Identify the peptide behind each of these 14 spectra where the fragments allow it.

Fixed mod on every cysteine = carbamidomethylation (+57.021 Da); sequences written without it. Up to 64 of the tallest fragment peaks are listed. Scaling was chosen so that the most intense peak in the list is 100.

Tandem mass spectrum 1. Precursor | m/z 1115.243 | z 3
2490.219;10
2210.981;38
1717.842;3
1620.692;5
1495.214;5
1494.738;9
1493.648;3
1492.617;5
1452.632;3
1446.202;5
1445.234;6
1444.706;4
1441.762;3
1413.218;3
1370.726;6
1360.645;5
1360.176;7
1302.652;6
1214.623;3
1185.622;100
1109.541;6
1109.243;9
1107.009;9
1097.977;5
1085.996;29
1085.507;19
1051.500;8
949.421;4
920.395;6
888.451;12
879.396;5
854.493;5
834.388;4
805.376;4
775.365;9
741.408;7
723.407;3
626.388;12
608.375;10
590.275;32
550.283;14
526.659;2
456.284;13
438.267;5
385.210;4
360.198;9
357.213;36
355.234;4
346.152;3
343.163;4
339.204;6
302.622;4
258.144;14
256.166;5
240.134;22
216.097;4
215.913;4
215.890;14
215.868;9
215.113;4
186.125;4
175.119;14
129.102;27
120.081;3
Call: EKVVGIDLGTTNSAVAAM[Oxidation]EAGKPTVITNAEGQR (highly likely)
Protein: Uncharacterized protein (LOC100842588, I1ITD0)
Neutral mass: 3342.707 Da
Stretches of unproven order: E1-K2, G5-I6, G9-A17, M18-E19, G21-K22, P23-V25, T27-E30, G31-Q32
Peak identities:
mz,ion
175.119,y1
186.125,GK internal
216.097,TN internal
240.134,b2-H2O
256.166,VVG internal
258.144,b2
339.204,b3-H2O
357.213,b3
360.198,y3
385.210,VGID internal
438.267,b4-H2O
456.284,b4
608.375,b6-H2O
626.388,b6
723.407,b7-H2O
741.408,b7
775.365,y7
854.493,b8
888.451,y8
1109.243,precursor-H2O+++
1185.622,y11
1370.726,y13
1441.762,y14
1444.706,y29++
1717.842,y16
2490.219,y25

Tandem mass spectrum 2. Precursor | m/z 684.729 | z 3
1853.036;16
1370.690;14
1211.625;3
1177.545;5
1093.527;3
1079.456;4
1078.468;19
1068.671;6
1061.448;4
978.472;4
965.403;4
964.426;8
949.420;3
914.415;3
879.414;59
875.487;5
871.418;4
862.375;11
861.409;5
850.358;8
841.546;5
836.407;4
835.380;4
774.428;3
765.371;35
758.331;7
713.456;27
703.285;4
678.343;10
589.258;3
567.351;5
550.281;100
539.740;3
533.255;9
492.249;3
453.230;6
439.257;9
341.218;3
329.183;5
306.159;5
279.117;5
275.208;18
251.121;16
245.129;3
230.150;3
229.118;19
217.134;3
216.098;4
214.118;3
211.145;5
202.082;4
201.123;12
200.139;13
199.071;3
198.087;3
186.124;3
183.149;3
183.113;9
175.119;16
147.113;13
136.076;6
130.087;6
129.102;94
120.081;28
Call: AKES[Formyl]AQDILNLKPLIDKK (highly likely)
Protein: Uncharacterized protein (BRADI_1g25430v3, A0A2K2DL14)
Neutral mass: 2051.165 Da
Stretches of unproven order: A1-K2, S4-D7, N10-L11, P13-D16
Peak identities:
mz,ion
129.102,y1-H2O
130.087,y1-NH3
147.113,y1
183.113,b2-NH3
200.139,b2
275.208,y2
329.183,b3
713.456,y6
758.331,b7
841.546,y7
871.418,b8
1068.671,y9
1211.625,b11
1853.036,y16

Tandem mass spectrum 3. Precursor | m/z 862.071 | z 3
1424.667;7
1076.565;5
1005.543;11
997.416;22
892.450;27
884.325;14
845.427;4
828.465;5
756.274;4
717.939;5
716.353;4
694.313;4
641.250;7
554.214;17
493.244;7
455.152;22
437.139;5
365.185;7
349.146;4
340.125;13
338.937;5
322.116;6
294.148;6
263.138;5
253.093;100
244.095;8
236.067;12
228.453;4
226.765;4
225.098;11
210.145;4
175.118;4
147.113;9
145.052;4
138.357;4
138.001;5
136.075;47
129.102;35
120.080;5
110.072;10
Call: DHSDVSN[Deamidated]QLYANYAIGKDVQAM[Oxidation]K (highly likely); or DHSDVSNQ[Deamidated]LYANYAIGKDVQAM[Oxidation]K (less likely)
The fragments leave the site open.
Neutral mass: 2583.191 Da
Stretches of unproven order: D1-H2, Y10-Y13, G16-V19
Peak identities, assuming the first:
mz,ion
110.072,H immonium
129.102,y1-H2O
136.075,Y immonium
147.113,y1
225.098,a2
244.095,N[Deamidated]Q internal
253.093,b2
294.148,y2
322.116,b3-H2O
340.125,b3
365.185,y3
437.139,b4-H2O
455.152,b4
493.244,y4
554.214,b5
641.250,b6
756.274,b7
884.325,b8
892.450,y8
997.416,b9
1005.543,y9
1076.565,y10

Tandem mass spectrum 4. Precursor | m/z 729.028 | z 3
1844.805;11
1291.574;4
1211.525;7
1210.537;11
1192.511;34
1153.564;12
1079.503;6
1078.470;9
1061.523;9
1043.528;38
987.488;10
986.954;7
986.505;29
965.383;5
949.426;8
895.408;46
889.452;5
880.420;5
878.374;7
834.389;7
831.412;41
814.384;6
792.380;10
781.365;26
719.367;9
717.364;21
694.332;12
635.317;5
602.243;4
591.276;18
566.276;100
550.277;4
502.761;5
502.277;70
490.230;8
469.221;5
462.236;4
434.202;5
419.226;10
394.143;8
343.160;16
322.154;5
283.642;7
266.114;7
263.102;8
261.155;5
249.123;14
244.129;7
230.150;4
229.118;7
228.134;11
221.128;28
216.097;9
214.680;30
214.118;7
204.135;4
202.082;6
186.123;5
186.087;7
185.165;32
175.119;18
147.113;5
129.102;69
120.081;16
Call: VIKDFMIQGGDFDKGN[Deamidated]GTGGK (highly likely)
Protein: Peptidyl-prolyl cis-trans isomerase (LOC100840120, I1HN82)
Neutral mass: 2184.062 Da
Stretches of unproven order: V1-I2, D4-Q8, G9-F12, G15-N16, G17-T18
Peak identities:
mz,ion
120.081,F immonium
129.102,y1-H2O
147.113,y1
185.165,a2
186.123,y2-H2O
204.135,y2
216.097,GTG internal
244.129,y3-NH3
261.155,y3
394.143,DFM internal
419.226,y5
591.276,y7
717.364,b6-NH3
719.367,y8
834.389,y9
986.954,y19++
1078.470,y11-H2O
1192.511,y13-H2O
1210.537,y13
1844.805,y18

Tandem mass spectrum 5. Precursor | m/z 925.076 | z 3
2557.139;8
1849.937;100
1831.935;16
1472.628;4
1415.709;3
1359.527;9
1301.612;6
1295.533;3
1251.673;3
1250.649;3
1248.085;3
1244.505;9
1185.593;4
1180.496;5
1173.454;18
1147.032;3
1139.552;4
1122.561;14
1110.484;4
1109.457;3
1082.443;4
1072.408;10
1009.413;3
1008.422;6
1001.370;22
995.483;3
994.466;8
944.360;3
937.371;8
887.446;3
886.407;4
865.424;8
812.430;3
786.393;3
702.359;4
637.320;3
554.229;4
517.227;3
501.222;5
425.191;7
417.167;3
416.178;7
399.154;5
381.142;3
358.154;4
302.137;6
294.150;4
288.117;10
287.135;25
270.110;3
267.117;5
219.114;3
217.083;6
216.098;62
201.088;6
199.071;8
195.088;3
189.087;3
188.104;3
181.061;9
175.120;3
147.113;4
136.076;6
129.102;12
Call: SQAETGEIKGHYLN[Deamidated]ATAGTCEEMM[Oxidation]K (highly likely); or SQAETGEIKGHYLN[Deamidated]ATAGTCEEM[Oxidation]MK (less likely)
The fragments leave the site open.
Neutral mass: 2772.206 Da
Stretches of unproven order: S1-Q2, G6-Y12, T19-E21
Peak identities, assuming the first:
mz,ion
129.102,y1-H2O
136.076,Y immonium
147.113,y1
188.104,a2
195.088,GH internal
199.071,b2-NH3
201.088,AE internal
216.098,b2
270.110,b3-NH3
287.135,b3
294.150,y2
302.137,AET internal
358.154,GHY internal
399.154,b4-NH3
416.178,b4
425.191,y3
517.227,b5
554.229,y4
937.371,y8-CH4SO
944.360,y7
1001.370,y8
1072.408,y9
1109.457,y10-CH4SO
1110.484,b21++
1173.454,y10
1180.496,y11-CH4SO
1244.505,y11
1295.533,y12-CH4SO
1301.612,b12
1359.527,y12
1472.628,y13

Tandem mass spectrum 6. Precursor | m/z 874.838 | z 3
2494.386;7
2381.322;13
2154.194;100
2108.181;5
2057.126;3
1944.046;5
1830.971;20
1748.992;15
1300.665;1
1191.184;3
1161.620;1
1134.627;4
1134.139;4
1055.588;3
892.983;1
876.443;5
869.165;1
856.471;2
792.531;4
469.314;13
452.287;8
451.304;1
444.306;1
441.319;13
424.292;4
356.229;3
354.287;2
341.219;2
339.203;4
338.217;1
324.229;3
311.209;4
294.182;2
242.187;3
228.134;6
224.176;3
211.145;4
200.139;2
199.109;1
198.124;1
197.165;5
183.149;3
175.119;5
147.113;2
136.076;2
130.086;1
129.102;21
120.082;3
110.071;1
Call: KLNLPILPTTTIGS[Formyl]FPQTVELRR (less likely); or KLNLPILPTTTIGSFPQT[Formyl]VELRR (less likely)
The fragments leave the site open.
Neutral mass: 2621.492 Da
Peak identities, assuming the first:
mz,ion
120.082,F immonium
175.119,y1
183.149,LP-CO internal
199.109,PT internal
200.139,LN-CO internal
211.145,LP internal
224.176,b2-H2O
228.134,LN internal
242.187,b2
324.229,LPI internal
338.217,b3-H2O
339.203,b3-NH3
341.219,LNL internal
356.229,b3
441.319,a4
444.306,y3
451.304,b4-H2O
452.287,b4-NH3
469.314,b4
792.531,b7
869.165,precursor-NH3+++
1134.139,y20++
1300.665,y11-NH3
1830.971,y16
1944.046,y17
2057.126,y18
2154.194,y19
2381.322,y21
2494.386,y22

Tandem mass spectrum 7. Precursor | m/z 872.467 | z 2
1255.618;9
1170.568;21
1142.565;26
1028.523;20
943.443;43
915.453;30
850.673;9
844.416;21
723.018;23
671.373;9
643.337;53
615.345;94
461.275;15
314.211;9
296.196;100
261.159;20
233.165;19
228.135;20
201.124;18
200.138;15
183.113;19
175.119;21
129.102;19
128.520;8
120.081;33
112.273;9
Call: unidentified
Neutral mass: 1742.919 Da

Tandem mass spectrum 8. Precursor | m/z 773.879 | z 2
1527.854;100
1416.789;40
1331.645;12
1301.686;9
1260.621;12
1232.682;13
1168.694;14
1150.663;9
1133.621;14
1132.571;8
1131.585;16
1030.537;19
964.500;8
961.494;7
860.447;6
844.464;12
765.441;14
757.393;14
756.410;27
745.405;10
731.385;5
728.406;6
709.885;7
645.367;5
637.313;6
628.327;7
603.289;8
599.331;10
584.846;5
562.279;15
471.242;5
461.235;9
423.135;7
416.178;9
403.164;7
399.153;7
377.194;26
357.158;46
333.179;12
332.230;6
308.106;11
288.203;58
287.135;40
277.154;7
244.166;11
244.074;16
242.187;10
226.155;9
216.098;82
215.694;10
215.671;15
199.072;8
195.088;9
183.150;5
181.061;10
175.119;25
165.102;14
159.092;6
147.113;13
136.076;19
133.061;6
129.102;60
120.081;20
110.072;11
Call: SQAETGEIKGHYLN (almost certain)
Neutral mass: 1545.743 Da
Stretches of unproven order: S1-Q2, G6-E7, G10-L13
Peak identities:
mz,ion
110.072,H immonium
133.061,y1
136.076,Y immonium
199.072,b2-NH3
216.098,b2
287.135,b3
399.153,b4-NH3
416.178,b4
603.289,y5
731.385,y6
844.464,y7
1030.537,y9
1131.585,y10
1260.621,y11

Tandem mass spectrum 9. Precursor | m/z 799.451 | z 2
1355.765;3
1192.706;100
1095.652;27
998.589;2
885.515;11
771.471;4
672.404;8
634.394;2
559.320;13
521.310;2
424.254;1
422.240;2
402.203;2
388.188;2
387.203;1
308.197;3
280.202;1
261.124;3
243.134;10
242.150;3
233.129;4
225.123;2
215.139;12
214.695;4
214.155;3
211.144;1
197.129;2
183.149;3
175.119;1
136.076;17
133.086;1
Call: Q[Deamidated]IYPPINVLPSLSR (highly likely); or QIYPPINVLPSLSR isolated at M+1 (less likely)
The extra dalton could be deamidation or an isotope peak.
Neutral mass: 1596.887 Da
Stretches of unproven order: Q1-I2, P5-I6, P10-S13
Peak identities, assuming the first:
mz,ion
136.076,Y immonium
175.119,y1
183.149,PI-CO internal
211.144,PI internal
215.139,a2
225.123,b2-H2O
233.129,YP-CO internal
243.134,b2
261.124,YP internal
308.197,PPI internal
388.188,b3-H2O
422.240,PPIN internal
424.254,PINV internal
521.310,PPINV internal
559.320,y5
634.394,PPINVL internal
672.404,y6
771.471,y7
885.515,y8
1095.652,y10
1192.706,y11
1355.765,y12

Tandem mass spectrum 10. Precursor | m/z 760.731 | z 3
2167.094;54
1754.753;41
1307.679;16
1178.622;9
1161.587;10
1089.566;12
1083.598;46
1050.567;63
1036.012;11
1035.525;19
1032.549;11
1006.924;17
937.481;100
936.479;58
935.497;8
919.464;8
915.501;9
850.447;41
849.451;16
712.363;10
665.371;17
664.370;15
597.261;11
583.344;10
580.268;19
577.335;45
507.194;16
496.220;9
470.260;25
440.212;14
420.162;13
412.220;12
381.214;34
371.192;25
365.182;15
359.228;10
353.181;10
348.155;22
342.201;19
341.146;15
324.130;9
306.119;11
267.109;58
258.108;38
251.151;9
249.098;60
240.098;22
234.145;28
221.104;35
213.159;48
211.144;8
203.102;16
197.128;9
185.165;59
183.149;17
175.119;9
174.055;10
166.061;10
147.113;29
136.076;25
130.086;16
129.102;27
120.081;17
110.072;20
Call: IPPTYS[Formyl]KTFQGPPHGIQVER (less likely); or IPPTYSKT[Formyl]FQGPPHGIQVER (less likely)
The fragments leave the site open.
Neutral mass: 2279.171 Da
Peak identities, assuming the first:
mz,ion
110.072,H immonium
120.081,F immonium
136.076,Y immonium
175.119,y1
183.149,a2
211.144,b2
342.201,y6-H2O++
935.497,y8
936.479,y16++
1032.549,y9
1035.525,y18++
1089.566,y10
2167.094,y19

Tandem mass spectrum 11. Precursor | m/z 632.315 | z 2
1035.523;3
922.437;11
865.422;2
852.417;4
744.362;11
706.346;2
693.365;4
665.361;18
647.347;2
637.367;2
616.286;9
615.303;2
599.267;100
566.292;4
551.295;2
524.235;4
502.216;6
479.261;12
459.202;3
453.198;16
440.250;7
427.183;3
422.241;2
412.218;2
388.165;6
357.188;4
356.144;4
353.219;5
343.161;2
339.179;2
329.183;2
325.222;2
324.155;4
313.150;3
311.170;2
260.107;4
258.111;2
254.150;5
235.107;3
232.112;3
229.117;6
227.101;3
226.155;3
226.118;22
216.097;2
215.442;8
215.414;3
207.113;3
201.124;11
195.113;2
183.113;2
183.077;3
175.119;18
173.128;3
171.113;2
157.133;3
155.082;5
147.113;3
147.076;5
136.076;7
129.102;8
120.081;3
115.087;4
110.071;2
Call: VSPQPGVPPEEAG (more likely than not)
Neutral mass: 1262.615 Da
Peak identities:
mz,ion
147.076,y2
254.150,PGV internal
258.111,y3-H2O
313.150,SPQ internal
324.155,PPE internal
356.144,PEE internal
412.218,b4
427.183,PEEA internal
453.198,PPEE internal
479.261,PQPGV internal
502.216,y5
524.235,PPEEA internal
566.292,b6
599.267,y6
637.367,a7
647.347,b7-H2O
665.361,b7
852.417,y9

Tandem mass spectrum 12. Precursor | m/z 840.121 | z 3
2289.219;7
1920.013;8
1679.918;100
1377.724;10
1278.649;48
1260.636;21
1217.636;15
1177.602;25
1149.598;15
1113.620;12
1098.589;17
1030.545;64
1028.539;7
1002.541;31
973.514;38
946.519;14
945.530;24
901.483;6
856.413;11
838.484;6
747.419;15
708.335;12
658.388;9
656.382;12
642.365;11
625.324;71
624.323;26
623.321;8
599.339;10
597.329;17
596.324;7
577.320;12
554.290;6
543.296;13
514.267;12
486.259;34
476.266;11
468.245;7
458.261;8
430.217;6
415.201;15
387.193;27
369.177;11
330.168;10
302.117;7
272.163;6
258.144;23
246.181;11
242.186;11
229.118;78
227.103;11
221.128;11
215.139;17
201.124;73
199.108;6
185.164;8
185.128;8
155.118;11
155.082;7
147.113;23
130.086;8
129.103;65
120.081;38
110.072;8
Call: VETGVIKPGM[Oxidation]IVTFGPT[Formyl]GLTTEVK (more likely than not); or VETGVIKPGM[Oxidation]IVT[Formyl]FGPTGLTTEVK (less likely)
The fragments leave the site open.
Protein: Elongation factor 1-alpha (LOC104581282, I1GMP2)
Neutral mass: 2517.341 Da
Peak identities, assuming the first:
mz,ion
120.081,F immonium
129.103,y1-H2O
130.086,y1-NH3
147.113,y1
155.082,PG internal
199.108,PT[Formyl]-CO internal
201.124,a2
215.139,LT internal
227.103,PT[Formyl] internal
229.118,b2
242.186,IK internal
246.181,y2
258.144,TGV internal
302.117,PGM[Oxidation] internal
330.168,b3
369.177,b4-H2O
387.193,b4
415.201,PGM[Oxidation]I internal
430.217,y8-NH3++
458.261,y4-H2O
468.245,b5-H2O
476.266,y4
486.259,b5
514.267,PGM[Oxidation]IV internal
577.320,y5
599.339,b6
747.419,y7
973.514,y9
1028.539,b10
1030.545,y10
1177.602,y11
1260.636,y12-H2O
1278.649,y12
1377.724,y13
1920.013,y18

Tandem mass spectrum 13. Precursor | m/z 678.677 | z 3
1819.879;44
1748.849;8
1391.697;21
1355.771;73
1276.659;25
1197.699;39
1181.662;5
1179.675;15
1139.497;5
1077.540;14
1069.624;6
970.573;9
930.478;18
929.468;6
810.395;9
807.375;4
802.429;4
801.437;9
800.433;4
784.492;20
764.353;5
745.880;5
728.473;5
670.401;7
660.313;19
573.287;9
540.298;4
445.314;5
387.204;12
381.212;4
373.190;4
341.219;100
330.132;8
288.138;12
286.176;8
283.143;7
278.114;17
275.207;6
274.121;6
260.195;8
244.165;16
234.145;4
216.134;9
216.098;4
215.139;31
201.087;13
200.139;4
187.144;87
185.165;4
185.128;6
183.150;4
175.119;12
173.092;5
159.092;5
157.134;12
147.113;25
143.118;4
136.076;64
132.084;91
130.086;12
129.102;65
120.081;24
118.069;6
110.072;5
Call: TLAEEVN[Deamidated]AAFRDAAANELK (highly likely)
Protein: Glyceraldehyde-3-phosphate dehydrogenase (LOC100846055, A0A0Q3GPX9)
Neutral mass: 2033.009 Da
Stretches of unproven order: T1-L2, A8-E17
Peak identities:
mz,ion
120.081,F immonium
129.102,y1-H2O
130.086,y1-NH3
147.113,y1
187.144,a2
215.139,b2
260.195,y2
286.176,b3
330.132,AEE internal
745.880,y14++
810.395,y15++
1276.659,y12
1391.697,y13
1748.849,y16
1819.879,y17

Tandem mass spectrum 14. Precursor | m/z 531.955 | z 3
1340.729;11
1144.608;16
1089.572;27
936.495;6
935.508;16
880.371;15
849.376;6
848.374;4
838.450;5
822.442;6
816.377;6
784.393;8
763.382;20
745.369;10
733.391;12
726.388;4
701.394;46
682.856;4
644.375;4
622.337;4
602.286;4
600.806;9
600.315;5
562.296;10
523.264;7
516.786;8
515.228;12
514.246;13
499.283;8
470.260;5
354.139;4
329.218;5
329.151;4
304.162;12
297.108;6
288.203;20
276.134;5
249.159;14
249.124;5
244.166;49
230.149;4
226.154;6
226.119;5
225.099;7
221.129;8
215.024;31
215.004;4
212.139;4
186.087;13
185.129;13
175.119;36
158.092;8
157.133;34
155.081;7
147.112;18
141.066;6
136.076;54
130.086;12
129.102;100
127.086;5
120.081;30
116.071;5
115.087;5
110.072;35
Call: KTFQGPPHGIQVER (almost certain)
Neutral mass: 1592.843 Da
Stretches of unproven order: F3-Q4, I10-V12
Peak identities:
mz,ion
110.072,H immonium
120.081,F immonium
158.092,y1-NH3
175.119,y1
212.139,b2-H2O
230.149,b2
304.162,y2
470.260,IQVE internal
516.786,y9++
562.296,b5
600.315,y11-H2O++
600.806,y11-NH3++
644.375,y5
682.856,y12++
701.394,y6
733.391,y13++
838.450,y7
935.508,y8
1089.572,y10

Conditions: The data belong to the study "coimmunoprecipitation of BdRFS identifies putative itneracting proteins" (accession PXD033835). In terms of species, the sample is from Brachypodium distachyon. The peptides result from digestion with trypsin. For these measurements the instrument was Q Exactive HF. These are deconvoluted peaks, so an ion of higher charge, the precursor included, can appear at its 1+ m/z.